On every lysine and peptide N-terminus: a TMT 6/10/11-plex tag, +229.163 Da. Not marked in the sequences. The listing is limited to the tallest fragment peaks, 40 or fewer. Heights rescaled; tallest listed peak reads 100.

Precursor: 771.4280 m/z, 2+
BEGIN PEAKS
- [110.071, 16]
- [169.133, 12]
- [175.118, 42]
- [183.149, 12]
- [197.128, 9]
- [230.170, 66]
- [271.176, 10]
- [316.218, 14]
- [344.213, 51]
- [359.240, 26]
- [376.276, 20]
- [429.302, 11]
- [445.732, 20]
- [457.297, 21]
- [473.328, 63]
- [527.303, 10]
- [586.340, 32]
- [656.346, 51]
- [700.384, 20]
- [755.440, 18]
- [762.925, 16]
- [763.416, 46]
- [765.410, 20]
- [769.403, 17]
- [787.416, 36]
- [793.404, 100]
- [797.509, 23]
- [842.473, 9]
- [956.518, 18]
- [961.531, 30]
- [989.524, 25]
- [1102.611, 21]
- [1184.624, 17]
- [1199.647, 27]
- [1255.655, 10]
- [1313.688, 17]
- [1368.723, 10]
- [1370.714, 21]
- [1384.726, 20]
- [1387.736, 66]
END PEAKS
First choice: NLENSPLGEALR (prob. 99%)
Mods: only the fixed ones | Molecular formula: C63[13C]4H113N18[15N]O22 | Calculated mass: 1540.8412 Da | Error: +0.2 ppm | Matched intensity: 36% | Bond coverage: 7 of 11 | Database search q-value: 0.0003 | Protein: OCIA domain-containing protein 1 (OCIAD1, A0A8C0SG06) | Protein positions: 108-119 | Species: Canis lupus | Precursor neutral mass: 1540.841 Da | Order not shown by the fragments: P6-E9, A10-L11
Fragment annotation: 175.12: y1 | 230.17: tag ion | 271.18: y2-NH3 | 316.22: a1 | 344.21: b1 | 359.24: y3 | 429.30: a2 | 457.30: b2 | 586.34: b3 | 700.38: b4 | 755.44: y7 | 769.40: b5-H2O | 787.42: b5 | 842.47: y8 | 956.52: y9

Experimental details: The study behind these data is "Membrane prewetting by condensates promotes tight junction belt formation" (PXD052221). Taxonomy: Canis lupus familiaris. Conditions of this sample: strain: MDCK-II. Proteolytic enzyme: trypsin. Recorded on Orbitrap Fusion Lumos.